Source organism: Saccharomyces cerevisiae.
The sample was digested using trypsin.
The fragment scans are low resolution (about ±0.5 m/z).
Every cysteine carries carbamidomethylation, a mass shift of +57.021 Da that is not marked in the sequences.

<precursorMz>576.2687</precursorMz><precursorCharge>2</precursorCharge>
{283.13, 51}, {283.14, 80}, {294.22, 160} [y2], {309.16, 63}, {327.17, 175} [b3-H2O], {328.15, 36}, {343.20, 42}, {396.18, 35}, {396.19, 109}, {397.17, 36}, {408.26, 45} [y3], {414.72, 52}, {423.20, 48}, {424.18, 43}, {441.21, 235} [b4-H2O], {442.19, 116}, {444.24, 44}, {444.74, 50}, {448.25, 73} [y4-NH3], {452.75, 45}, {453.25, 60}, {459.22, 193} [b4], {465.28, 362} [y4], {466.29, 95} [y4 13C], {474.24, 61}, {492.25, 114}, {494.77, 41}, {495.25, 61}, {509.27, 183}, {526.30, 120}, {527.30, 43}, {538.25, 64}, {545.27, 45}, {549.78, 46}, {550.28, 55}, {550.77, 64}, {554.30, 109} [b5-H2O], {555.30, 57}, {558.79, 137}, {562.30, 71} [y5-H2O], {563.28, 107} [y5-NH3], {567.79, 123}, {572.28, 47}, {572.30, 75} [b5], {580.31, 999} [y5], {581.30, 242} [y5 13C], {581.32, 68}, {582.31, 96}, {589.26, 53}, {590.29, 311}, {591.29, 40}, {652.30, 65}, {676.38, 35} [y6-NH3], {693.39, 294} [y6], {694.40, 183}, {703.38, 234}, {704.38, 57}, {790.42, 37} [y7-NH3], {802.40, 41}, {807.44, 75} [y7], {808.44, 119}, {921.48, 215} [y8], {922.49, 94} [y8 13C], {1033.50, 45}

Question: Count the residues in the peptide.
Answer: Number of residues: 10.

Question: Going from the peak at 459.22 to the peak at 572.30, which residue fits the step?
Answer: The spacing comes out at 113.08. That corresponds to leucine or isoleucine (L/I), residue mass 113.08.

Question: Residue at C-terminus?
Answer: K, lysine.

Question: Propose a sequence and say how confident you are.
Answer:
1. ETNNIDGNFK [secure, 99%]

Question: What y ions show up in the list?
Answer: y2, y3, y4, y5, y6, y7 and y8.

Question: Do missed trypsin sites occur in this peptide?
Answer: None present.

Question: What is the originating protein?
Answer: V-type proton ATPase subunit E (VMA4, P22203), residues 54 to 63.